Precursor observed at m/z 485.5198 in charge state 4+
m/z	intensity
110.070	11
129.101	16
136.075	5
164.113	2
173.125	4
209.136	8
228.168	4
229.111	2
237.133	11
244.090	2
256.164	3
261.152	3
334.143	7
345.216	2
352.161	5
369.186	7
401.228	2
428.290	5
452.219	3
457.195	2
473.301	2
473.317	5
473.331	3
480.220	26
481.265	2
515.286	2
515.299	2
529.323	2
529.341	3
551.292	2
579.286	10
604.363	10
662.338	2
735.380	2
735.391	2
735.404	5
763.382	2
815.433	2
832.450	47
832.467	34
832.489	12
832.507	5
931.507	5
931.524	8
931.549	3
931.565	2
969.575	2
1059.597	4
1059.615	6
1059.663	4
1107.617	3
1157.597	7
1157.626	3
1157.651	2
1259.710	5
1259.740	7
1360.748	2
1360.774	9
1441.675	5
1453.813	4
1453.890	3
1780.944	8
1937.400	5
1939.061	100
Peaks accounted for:
110.070	immonium H
209.136	a2
237.133	b2
334.143	b3-H2O
345.216	y3
352.161	b3
428.290	internal-TVKV
452.219	a4
473.317	y4
480.220	b4
481.265	parent-NH3^4+
529.323	internal-MKRL
551.292	a5
579.286	b5
604.363	y5
662.338	b6-H2O
735.404	y6
763.382	b7-H2O
815.433	y7-NH3
832.450	y7
931.524	y8
1059.615	y9
1107.617	b10
1259.740	y11
1360.774	y12
1939.061	parent
Top hit: HVDQVTTVKVPMMKRLG
Assignment confidence: 99%
Not ruled out: none
Calculated monoisotopic mass: 1938.0543 Da; Mass error: -2.2 ppm; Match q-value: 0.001; Protein match: Alpha-1-antitrypsin (SERPINA1, P01009); Location: 233-249; Precursor neutral mass: 1938.050 Da

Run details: The sample comes from Homo sapiens. The sample: run type: fraction series; strain: IHW09060; material: HLA-homozygous B lymphoblastoid cells; medium: RPMI with 15% fetal bovine serum and sodium pyruvate; extract: HLA-DQ-bound peptides (SPVL3 antibody affinity eluate); fraction: RP-HPLC fraction 20. Sample preparation did not include digestion with a protease. Instrument: TripleTOF 5600.